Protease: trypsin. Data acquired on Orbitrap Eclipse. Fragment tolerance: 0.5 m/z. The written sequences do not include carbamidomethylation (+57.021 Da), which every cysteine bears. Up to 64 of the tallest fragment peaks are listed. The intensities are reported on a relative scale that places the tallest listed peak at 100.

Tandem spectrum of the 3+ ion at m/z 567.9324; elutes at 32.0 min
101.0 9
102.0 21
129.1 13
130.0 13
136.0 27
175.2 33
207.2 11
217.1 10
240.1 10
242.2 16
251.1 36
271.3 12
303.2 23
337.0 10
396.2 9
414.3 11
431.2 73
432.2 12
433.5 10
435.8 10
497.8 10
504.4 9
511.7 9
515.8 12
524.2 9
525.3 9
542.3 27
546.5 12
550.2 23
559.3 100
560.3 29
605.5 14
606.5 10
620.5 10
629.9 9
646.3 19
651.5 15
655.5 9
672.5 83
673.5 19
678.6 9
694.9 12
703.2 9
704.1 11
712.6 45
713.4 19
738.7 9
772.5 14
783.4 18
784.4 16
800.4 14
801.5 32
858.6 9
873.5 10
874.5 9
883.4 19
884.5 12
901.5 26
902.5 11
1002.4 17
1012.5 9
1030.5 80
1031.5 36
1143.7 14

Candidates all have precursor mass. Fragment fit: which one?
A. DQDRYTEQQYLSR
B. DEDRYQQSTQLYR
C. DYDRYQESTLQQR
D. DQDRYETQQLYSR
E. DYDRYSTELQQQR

E, sequence DYDRYSTELQQQR.

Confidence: firm, 99%
Annotation: 136.0: imm Y, 175.2: y1, 251.1: a2, 303.2: y2, 414.3: y3-NH3, 431.2: y3, 432.2: y3 iso1, 515.8: b8^2, 542.3: y4-NH3, 550.2: b4, 559.3: y4, 560.3: y4 iso1, 672.5: y5, 673.5: y5 iso1, 712.6: y11^2, 800.4: b6, 801.5: y6, 883.4: b7-H2O, 884.5: b7-H2O iso1, 901.5: b7, 1012.5: b8-H2O, 1030.5: b8, 1031.5: b8 iso1